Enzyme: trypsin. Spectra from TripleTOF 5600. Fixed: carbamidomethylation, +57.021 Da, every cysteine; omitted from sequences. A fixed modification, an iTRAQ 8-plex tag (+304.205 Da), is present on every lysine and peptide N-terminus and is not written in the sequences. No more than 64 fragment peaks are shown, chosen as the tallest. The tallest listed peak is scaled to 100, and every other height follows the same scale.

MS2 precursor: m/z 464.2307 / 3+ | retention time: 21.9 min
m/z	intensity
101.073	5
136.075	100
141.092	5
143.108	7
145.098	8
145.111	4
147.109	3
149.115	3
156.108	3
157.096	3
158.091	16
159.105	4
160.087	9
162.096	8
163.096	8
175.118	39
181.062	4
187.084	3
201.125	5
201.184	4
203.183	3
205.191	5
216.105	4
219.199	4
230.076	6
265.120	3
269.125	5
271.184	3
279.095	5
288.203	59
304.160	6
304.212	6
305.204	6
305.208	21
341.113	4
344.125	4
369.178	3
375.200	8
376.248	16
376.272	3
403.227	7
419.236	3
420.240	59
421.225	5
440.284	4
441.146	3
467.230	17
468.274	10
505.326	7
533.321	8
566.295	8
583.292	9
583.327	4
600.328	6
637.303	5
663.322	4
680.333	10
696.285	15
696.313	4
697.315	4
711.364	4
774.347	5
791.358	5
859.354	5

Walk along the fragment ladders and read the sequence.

A precursor at m/z 464.2307 with charge 3+ means a neutral mass of 1389.670 Da.

y ladder as read from the C-terminus, with water plus a proton (19.018) as the base:
y1 175.118: +156.100 = R
y2 288.203: +113.085 = L/I
y3 403.227: +115.024 = D
y4 566.295: +163.068 = Y
y5 680.333: +114.038 = N
Going from the last y ion to the whole peptide (MH+): 710.34 = an unread stretch

b ions in order from the N-terminus, measured from a proton (1.007):
b1 468.274: +467.267 = Y with the terminal +304.21
b2 583.292: +115.018 = D
b3 711.364: +128.072 = Q

Result: YDQNYDIR, 1389.683 Da (calculated). The steps do not tell L from I, so the letters chosen there are not shown by the ladders.

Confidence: 99%
Peak labels: 136.075: imm(Y) | 158.091: y(1)-NH3 | 175.118: y(1) | 279.095: int(YD) | 288.203: y(2) | 403.227: y(3) | 440.284: a(1) | 468.274: b(1) | 566.295: y(4) | 583.292: b(2) | 663.322: y(5)-NH3 | 680.333: y(5) | 711.364: b(3) | 791.358: y(6)-NH3